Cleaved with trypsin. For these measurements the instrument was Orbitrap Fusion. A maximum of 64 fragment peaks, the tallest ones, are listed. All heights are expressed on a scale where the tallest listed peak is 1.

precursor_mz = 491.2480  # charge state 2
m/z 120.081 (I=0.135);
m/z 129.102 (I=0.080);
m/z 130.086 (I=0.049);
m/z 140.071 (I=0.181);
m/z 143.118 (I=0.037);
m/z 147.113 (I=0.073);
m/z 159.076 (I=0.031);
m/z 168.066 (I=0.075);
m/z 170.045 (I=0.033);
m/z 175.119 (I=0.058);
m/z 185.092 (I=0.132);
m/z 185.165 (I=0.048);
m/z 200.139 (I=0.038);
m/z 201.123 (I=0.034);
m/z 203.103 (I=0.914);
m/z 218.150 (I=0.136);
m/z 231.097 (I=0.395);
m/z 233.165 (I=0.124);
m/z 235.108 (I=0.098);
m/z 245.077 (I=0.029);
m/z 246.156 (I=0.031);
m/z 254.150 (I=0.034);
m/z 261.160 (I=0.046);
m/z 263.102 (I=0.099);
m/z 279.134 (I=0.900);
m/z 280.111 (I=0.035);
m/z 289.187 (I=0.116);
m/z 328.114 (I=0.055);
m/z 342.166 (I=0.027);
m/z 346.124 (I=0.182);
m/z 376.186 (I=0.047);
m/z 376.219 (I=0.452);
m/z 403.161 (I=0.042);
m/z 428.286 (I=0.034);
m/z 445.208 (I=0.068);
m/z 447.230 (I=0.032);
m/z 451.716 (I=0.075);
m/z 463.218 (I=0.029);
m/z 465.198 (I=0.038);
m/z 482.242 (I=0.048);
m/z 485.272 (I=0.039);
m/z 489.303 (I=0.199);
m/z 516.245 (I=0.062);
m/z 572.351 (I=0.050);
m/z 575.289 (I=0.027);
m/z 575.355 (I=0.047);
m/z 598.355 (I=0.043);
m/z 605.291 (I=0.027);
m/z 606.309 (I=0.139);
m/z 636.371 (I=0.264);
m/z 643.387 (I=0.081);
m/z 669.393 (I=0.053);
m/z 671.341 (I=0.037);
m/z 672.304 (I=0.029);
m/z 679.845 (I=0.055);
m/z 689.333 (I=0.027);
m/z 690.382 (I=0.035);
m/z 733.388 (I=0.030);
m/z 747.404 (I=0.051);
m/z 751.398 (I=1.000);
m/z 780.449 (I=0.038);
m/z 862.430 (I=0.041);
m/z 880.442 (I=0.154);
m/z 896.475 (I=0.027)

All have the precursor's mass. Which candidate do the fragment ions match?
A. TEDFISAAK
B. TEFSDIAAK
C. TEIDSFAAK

It's A: TEDFISAAK. Matching the b and y ions to the spectrum gives 10 for A, 7 for B and 6 for C.

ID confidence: very high, 99%
Peak annotations: 147.113 = y1; 218.150 = y2; 289.187 = y3; 376.219 = y4; 489.303 = y5; 636.371 = y6; 751.398 = y7; 880.442 = y8; 231.097 = b2; 346.124 = b3; 129.102 = y1-H2O; 130.086 = y1-NH3; 200.139 = y2-H2O; 201.123 = y2-NH3; 733.388 = y7-H2O; 862.430 = y8-H2O; 328.114 = b3-H2O; 203.103 = a2; 482.242 = p-H2O^2; 159.076 = int(SA); 233.165 = int(FI-CO); 235.108 = int(DF-CO); 245.077 = int(ED); 261.160 = int(FI); 263.102 = int(DF); 376.186 = int(DFI); 463.218 = int(DFIS); 120.081 = imm. F